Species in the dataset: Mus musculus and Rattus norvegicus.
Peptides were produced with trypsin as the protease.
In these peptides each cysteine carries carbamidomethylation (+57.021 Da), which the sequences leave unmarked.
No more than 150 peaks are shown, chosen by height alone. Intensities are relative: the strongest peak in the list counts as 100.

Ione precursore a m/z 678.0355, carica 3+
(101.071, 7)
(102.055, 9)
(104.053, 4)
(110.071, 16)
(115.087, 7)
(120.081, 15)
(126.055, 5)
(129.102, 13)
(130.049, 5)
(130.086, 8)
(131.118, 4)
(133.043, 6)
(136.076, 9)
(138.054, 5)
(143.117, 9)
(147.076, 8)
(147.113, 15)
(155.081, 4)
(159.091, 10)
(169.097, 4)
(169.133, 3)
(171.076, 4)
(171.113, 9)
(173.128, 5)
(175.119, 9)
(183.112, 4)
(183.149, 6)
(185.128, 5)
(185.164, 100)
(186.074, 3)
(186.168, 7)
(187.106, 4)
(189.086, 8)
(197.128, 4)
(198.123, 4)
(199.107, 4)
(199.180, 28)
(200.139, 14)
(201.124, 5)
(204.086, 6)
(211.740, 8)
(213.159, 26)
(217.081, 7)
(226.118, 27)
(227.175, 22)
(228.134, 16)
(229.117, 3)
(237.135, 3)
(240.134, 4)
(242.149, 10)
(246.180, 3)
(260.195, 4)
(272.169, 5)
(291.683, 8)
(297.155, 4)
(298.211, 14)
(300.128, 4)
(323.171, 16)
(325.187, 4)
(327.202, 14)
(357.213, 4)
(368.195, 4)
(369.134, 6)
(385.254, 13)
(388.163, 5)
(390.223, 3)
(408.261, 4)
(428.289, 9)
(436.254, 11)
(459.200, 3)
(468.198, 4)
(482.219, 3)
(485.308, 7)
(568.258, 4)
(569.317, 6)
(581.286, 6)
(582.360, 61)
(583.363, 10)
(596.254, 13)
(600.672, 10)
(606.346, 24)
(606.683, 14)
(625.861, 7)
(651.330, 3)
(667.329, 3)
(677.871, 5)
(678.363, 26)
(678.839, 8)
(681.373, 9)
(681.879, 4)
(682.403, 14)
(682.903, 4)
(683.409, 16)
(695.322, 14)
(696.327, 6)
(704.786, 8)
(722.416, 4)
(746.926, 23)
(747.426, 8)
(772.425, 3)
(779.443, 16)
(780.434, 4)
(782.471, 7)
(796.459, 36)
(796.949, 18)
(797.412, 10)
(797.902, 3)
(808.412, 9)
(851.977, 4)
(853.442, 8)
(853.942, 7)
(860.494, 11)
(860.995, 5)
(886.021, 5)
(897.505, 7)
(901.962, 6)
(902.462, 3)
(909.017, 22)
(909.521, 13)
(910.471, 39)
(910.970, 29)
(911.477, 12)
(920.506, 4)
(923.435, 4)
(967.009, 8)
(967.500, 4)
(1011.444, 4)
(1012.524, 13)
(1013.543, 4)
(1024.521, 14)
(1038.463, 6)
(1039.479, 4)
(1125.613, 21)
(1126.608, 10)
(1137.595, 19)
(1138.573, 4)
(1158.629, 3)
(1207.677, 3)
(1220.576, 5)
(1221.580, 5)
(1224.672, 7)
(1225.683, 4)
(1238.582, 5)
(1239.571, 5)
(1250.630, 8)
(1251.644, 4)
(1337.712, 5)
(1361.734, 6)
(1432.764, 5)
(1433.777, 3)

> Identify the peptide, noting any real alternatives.
#1 VINICAHVLDDVTPGPAIK (near certain, 99%)

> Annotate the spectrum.
immonium H = 110.071, y1-18 = 129.102, y1-17 = 130.086, immonium C(cam) = 133.043, y1 = 147.113, a2 = 185.164, a2 isotope = 186.168, b2 = 213.159, GPA internal = 226.118, y2 = 260.195, y6^2+ = 291.683, PGPA internal = 323.171, b3 = 327.202, CAH internal = 369.134, NIC internal = 388.163, y4 = 428.289, PGPAI internal = 436.254, NICA internal = 459.200, CAHV internal = 468.198, ICAH internal = 482.219, y5 = 485.308, y6 = 582.360, y6 isotope = 583.363, y13^2+ = 681.373, y13^2+ isotope = 681.879, y7 = 683.409, y8 = 782.471, b7 = 808.412, y16^2+ = 853.442, y16^2+ isotope = 853.942, y9 = 897.505, y17-17^2+ = 901.962, y17-17^2+ isotope = 902.462, y17^2+ = 910.471, y17^2+ isotope = 910.970, y17^2+ 2nd isotope = 911.477, y18^2+ = 967.009, y18^2+ isotope = 967.500, y10 = 1012.524, y10 isotope = 1013.543, y11 = 1125.613, y11 isotope = 1126.608, y12-17 = 1207.677, y12 = 1224.672, y12 isotope = 1225.683, b11 = 1250.630, b11 isotope = 1251.644, y13 = 1361.734, y14 = 1432.764, y14 isotope = 1433.777

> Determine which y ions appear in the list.
y1, y2, y4, y5, y6, y7, y8, y9, y10, y11, y12, y13, y14, y16, y17 and y18.